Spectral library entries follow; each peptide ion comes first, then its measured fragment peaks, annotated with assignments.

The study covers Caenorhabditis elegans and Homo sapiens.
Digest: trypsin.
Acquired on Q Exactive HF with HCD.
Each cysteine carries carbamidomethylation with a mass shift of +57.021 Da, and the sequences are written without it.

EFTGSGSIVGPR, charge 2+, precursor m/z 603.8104
120.0810 ; intensité 10000 <immonium F>
249.1233 ; intensité 9116 <a(2)>
829.4540 ; intensité 5645 <y(9)>
930.5020 ; intensité 5225 <y(10)>
86.0971 ; intensité 4802 <immonium L/I>
329.1928 ; intensité 4604 <y(3)>
231.1132 ; intensité 4580
685.4014 ; intensité 4343 <y(7)>
561.2886 ; intensité 4280
147.1128 ; intensité 4199
136.0756 ; intensité 4089
159.0920 ; intensité 3591
660.3575 ; intensité 3469
129.1025 ; intensité 3396 <internal VG-CO>
772.4329 ; intensité 3069 <y(8)>
428.2635 ; intensité 2952 <y(4)>
375.2238 ; intensité 2881
201.1220 ; intensité 2620 <internal SI>
102.0554 ; intensité 2615 <a(1)>
229.1166 ; intensité 2603
110.0717 ; intensité 2581
175.1191 ; intensité 2507 <y(1)>
262.1399 ; intensité 2407
84.0815 ; intensité 2266
130.0865 ; intensité 2036
191.1178 ; intensité 1941
84.0449 ; intensité 1881 <immonium E-H2O>
277.1183 ; intensité 1819 <b(2)>
159.0767 ; intensité 1812 <internal TG>
519.2228 ; intensité 1729
258.1430 ; intensité 1610 <internal GSI>
360.1544 ; intensité 1608 <b(3)-H2O>
259.1080 ; intensité 1605 <b(2)-H2O>
276.1559 ; intensité 1514
541.3446 ; intensité 1460 <y(5)>
187.1071 ; intensité 1450
342.1452 ; intensité 1428
187.0710 ; intensité 1376
286.1388 ; intensité 1356
628.3767 ; intensité 1310 <y(6)>
129.0660 ; intensité 1232
169.0612 ; intensité 1176
312.1659 ; intensité 1116 <y(3)-NH3>
219.1127 ; intensité 1089
846.4404 ; intensité 1049
173.1287 ; intensité 1025 <internal SI-CO>
101.0714 ; intensité 995
371.1717 ; intensité 981
272.1716 ; intensité 975 <y(2)>
257.1285 ; intensité 963
511.1933 ; intensité 960
186.0904 ; intensité 954
221.1274 ; intensité 936
187.1439 ; intensité 908
130.0653 ; intensité 854
297.1196 ; intensité 823
501.2063 ; intensité 807
100.1127 ; intensité 803
399.1645 ; intensité 776
215.1393 ; intensité 774
255.1444 ; intensité 770 <y(2)-NH3>
145.0610 ; intensité 743 <internal GS>
325.1143 ; intensité 724
283.1431 ; intensité 723
314.1480 ; intensité 712
152.0567 ; intensité 696
256.0940 ; intensité 694
240.1350 ; intensité 684 <internal GSI-H2O>
136.0624 ; intensité 682
141.0665 ; intensité 629 <internal TG-H2O>
406.2262 ; intensité 618 <y(9)-H2O++>
223.1080 ; intensité 612
343.1307 ; intensité 605
131.0816 ; intensité 601 <internal TG-CO>
157.0973 ; intensité 591 <internal VG>
201.1398 ; intensité 577
132.0811 ; intensité 575
417.1786 ; intensité 574 <b(4)-H2O>
228.0980 ; intensité 569
244.1304 ; intensité 560
176.1075 ; intensité 536
147.0767 ; intensité 522
226.1196 ; intensité 513
811.4364 ; intensité 512 <y(9)-H2O>
158.0928 ; intensité 502 <y(1)-NH3>
307.1045 ; intensité 493
274.1189 ; intensité 492
912.4998 ; intensité 486 <y(10)-H2O>
315.1314 ; intensité 486
260.1977 ; intensité 480
204.1022 ; intensité 466
113.0713 ; intensité 463
933.4670 ; intensité 462
630.2496 ; intensité 462
157.1337 ; intensité 457
143.1178 ; intensité 454
155.0817 ; intensité 454 <internal GP>
171.1127 ; intensité 453
157.0610 ; intensité 453
235.1442 ; intensité 443
Estimated confidence: near certain, 99%

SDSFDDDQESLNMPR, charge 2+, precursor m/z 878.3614
272.1719 ; intensité 10000 <y(2)>
1319.5509 ; intensité 6538 <y(11)>
717.3734 ; intensité 5728 <y(6)>
203.0665 ; intensité 5010 <b(2)>
846.4131 ; intensité 4890 <y(7)>
1204.5380 ; intensité 4209 <y(10)>
152.0563 ; intensité 3892
517.2535 ; intensité 3862 <y(4)>
290.0981 ; intensité 3804 <b(3)>
974.4736 ; intensité 3787 <y(8)>
136.0618 ; intensité 3618
1089.5103 ; intensité 3589 <y(9)>
175.1192 ; intensité 3586 <y(1)>
207.1126 ; intensité 3550 <internal SF-CO>
272.0878 ; intensité 3003 <b(3)-H2O>
403.2140 ; intensité 2756 <y(3)>
235.1077 ; intensité 2180 <internal SF>
630.3384 ; intensité 1968 <y(5)>
129.1026 ; intensité 1803
1466.6213 ; intensité 1643 <y(12)>
312.0472 ; intensité 1632
210.0600 ; intensité 1578
255.1449 ; intensité 1577 <y(2)-NH3>
957.4526 ; intensité 1569 <y(8)-NH3>
157.0612 ; intensité 1526
147.1128 ; intensité 1481
263.1028 ; intensité 1445 <internal FD>
903.4224 ; intensité 1346
171.1128 ; intensité 1293
130.0866 ; intensité 1282
244.0936 ; intensité 1252 <internal DQ>
201.1222 ; intensité 1230 <internal SL>
1302.5507 ; intensité 1228
1205.5238 ; intensité 1176
350.1366 ; intensité 1157 <internal DSF>
378.1317 ; intensité 1152 <internal FDD>
175.0709 ; intensité 1143 <a(2)>
136.0759 ; intensité 1141
391.1600 ; intensité 1128
1203.6406 ; intensité 1074
452.2170 ; intensité 1039
419.1566 ; intensité 978 <b(4)-H2O>
183.1128 ; intensité 966 <internal SL-H2O>
658.5780 ; intensité 966
658.6955 ; intensité 961
1553.6569 ; intensité 947 <y(13)>
231.0616 ; intensité 924 <internal DD>
847.4360 ; intensité 922
621.1993 ; intensité 882
173.1290 ; intensité 858 <internal SL-CO>
1472.1768 ; intensité 855
211.1082 ; intensité 848
763.3843 ; intensité 822
153.0408 ; intensité 793
240.1351 ; intensité 786
121.0854 ; intensité 775
534.1903 ; intensité 766 <b(5)-H2O>
318.0943 ; intensité 721
199.1078 ; intensité 681
187.0704 ; intensité 624
Estimated confidence: near certain, 99%

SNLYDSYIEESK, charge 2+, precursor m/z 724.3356
202.0824 ; intensité 10000 <b(2)>
303.1772 ; intensité 3721
274.1199 ; intensité 3423
147.1128 ; intensité 3049 <y(1)>
246.1248 ; intensité 2810
129.1024 ; intensité 2788 <y(1)-H2O>
136.0757 ; intensité 2766 <immonium Y>
932.4407 ; intensité 2681
169.0972 ; intensité 2632
171.1492 ; intensité 2542
120.0811 ; intensité 2406
970.4401 ; intensité 2201 <y(8)>
315.1663 ; intensité 1995 <b(3)>
1133.4995 ; intensité 1790 <y(9)>
130.0865 ; intensité 1748 <y(1)-NH3>
1039.4680 ; intensité 1694
110.0717 ; intensité 1631
403.1600 ; intensité 1565
270.1450 ; intensité 1514
1002.5033 ; intensité 1503
175.1196 ; intensité 1489
492.2300 ; intensité 1481 <y(4)>
1045.5275 ; intensité 1470
234.1452 ; intensité 1377 <y(2)>
845.4144 ; intensité 1359
185.0556 ; intensité 1355 <b(2)-NH3>
157.0608 ; intensité 1351
1174.5673 ; intensité 1315
262.1404 ; intensité 1206
115.0505 ; intensité 1183
472.2560 ; intensité 1176
143.1179 ; intensité 1172
855.4077 ; intensité 1130 <y(7)>
199.1443 ; intensité 1073
433.2084 ; intensité 1068
187.0868 ; intensité 995
141.1024 ; intensité 985
1066.5028 ; intensité 925
215.1392 ; intensité 910
560.2773 ; intensité 875
282.1808 ; intensité 870
201.1231 ; intensité 864
171.1136 ; intensité 861
249.1599 ; intensité 854
152.0566 ; intensité 801
659.3503 ; intensité 798
102.0555 ; intensité 790 <immonium E>
366.1313 ; intensité 764 <internal YDS>
409.2072 ; intensité 743
348.1166 ; intensité 715 <internal YDS-H2O>
1301.5800 ; intensité 701
345.1791 ; intensité 698 <y(3)-H2O>
605.3145 ; intensité 697 <y(5)>
489.2433 ; intensité 695
101.0715 ; intensité 660
174.0876 ; intensité 640 <a(2)>
828.4203 ; intensité 626
363.1876 ; intensité 622 <y(3)>
1119.5365 ; intensité 590
242.1861 ; intensité 557
200.1402 ; intensité 546
132.0805 ; intensité 543
286.1027 ; intensité 540
768.3755 ; intensité 539 <y(6)>
298.1396 ; intensité 530 <b(3)-NH3>
226.1187 ; intensité 527
1032.5154 ; intensité 524
1246.5800 ; intensité 516 <y(10)>
474.2227 ; intensité 509 <y(4)-H2O>
244.0924 ; intensité 475
287.1707 ; intensité 460 <a(3)>
243.1346 ; intensité 459
789.3575 ; intensité 458
232.1406 ; intensité 457
130.0654 ; intensité 457
920.4261 ; intensité 456
229.1190 ; intensité 454
159.0918 ; intensité 449
183.1129 ; intensité 445
197.1284 ; intensité 444
1248.5813 ; intensité 444
251.1037 ; intensité 443
129.0663 ; intensité 442
573.2512 ; intensité 421
213.0874 ; intensité 412
246.1551 ; intensité 411
795.4006 ; intensité 406
185.1293 ; intensité 402
924.4463 ; intensité 402
173.1289 ; intensité 390
155.0812 ; intensité 385
511.1801 ; intensité 385
136.0631 ; intensité 385
228.1344 ; intensité 383
316.1290 ; intensité 378
199.0713 ; intensité 372
479.2123 ; intensité 360 <internal LYDS>
996.4467 ; intensité 359
158.0927 ; intensité 358
187.0709 ; intensité 356
Estimated confidence: near certain, 99%

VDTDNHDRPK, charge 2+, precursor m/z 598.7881
491.7393 ; intensité 10000 <y(8)++>
549.2529 ; intensité 6788 <y(9)++>
566.2771 ; intensité 6484
129.1026 ; intensité 6201 <y(1)-H2O>
215.1030 ; intensité 5707 <b(2)>
110.0717 ; intensité 5035 <immonium H>
400.2683 ; intensité 4954 <y(3)>
244.1657 ; intensité 4299 <y(2)>
136.0760 ; intensité 3905
515.2961 ; intensité 3753 <y(4)>
383.7013 ; intensité 3750 <y(6)++>
84.0816 ; intensité 3666 <immonium K-NH3>
147.1131 ; intensité 3639 <y(1)>
187.1080 ; intensité 3427 <a(2)>
590.2775 ; intensité 3304 <parent-NH3++>
175.1193 ; intensité 3280
766.3964 ; intensité 3242 <y(6)>
652.3596 ; intensité 3098 <y(5)>
483.2289 ; intensité 2929 <y(8)-NH3++>
565.2770 ; intensité 2891
589.7818 ; intensité 2639 <parent-H2O++>
260.0587 ; intensité 2533
540.7393 ; intensité 2340 <y(9)-NH3++>
441.2164 ; intensité 2223 <y(7)++>
482.7339 ; intensité 2190 <y(8)-H2O++>
169.0971 ; intensité 2167
982.4779 ; intensité 2152 <y(8)>
534.7371 ; intensité 1921
130.0868 ; intensité 1785 <y(1)-NH3>
581.2709 ; intensité 1772
881.4247 ; intensité 1757 <y(7)>
580.2711 ; intensité 1588
217.0826 ; intensité 1549 <internal DT>
540.2488 ; intensité 1539 <y(9)-H2O++>
427.6889 ; intensité 1527
232.1407 ; intensité 1514
326.6801 ; intensité 1444 <y(5)++>
1097.4994 ; intensité 1397 <y(9)>
375.1863 ; intensité 1394 <y(6)-NH3++>
534.2802 ; intensité 1373
550.2255 ; intensité 1347
112.0874 ; intensité 1320 <immonium R-NH3>
531.7356 ; intensité 1264
86.0970 ; intensité 1239
226.1553 ; intensité 1160 <y(2)-H2O>
571.2535 ; intensité 1144
474.2223 ; intensité 1092
101.0714 ; intensité 1058
189.0874 ; intensité 1052 <internal DT-CO>
484.3776 ; intensité 1052
102.0556 ; intensité 1024
485.2085 ; intensité 1018
214.0537 ; intensité 1007
248.1609 ; intensité 980
265.1197 ; intensité 976
523.2325 ; intensité 967
274.0749 ; intensité 916
432.7024 ; intensité 912 <y(7)-NH3++>
272.1722 ; intensité 905
953.4053 ; intensité 903 <b(8)>
580.7847 ; intensité 888
109.0292 ; intensité 882
459.2468 ; intensité 868
115.0870 ; intensité 860
854.3706 ; intensité 823
797.3101 ; intensité 815 <b(7)>
128.0819 ; intensité 796
583.2114 ; intensité 793
258.1467 ; intensité 785
171.0769 ; intensité 783
366.6753 ; intensité 783
116.0825 ; intensité 779
143.0818 ; intensité 770
240.1364 ; intensité 770
84.0451 ; intensité 755
158.0927 ; intensité 738
554.2429 ; intensité 721
386.2428 ; intensité 719
185.1652 ; intensité 717
210.0620 ; intensité 716
965.4605 ; intensité 713
216.0992 ; intensité 673
589.2661 ; intensité 651
557.2735 ; intensité 640
431.1768 ; intensité 638 <b(4)>
144.0661 ; intensité 615
242.1512 ; intensité 613
87.0563 ; intensité 606 <immonium N>
366.1832 ; intensité 601
272.1379 ; intensité 594 <internal DR>
477.2121 ; intensité 592 <b(8)++>
508.1991 ; intensité 564
87.0798 ; intensité 563
225.0989 ; intensité 560
245.1142 ; intensité 553
556.2744 ; intensité 540
638.2908 ; intensité 532
128.0712 ; intensité 528
156.0772 ; intensité 523
99.0922 ; intensité 522
Estimated confidence: near certain, 99%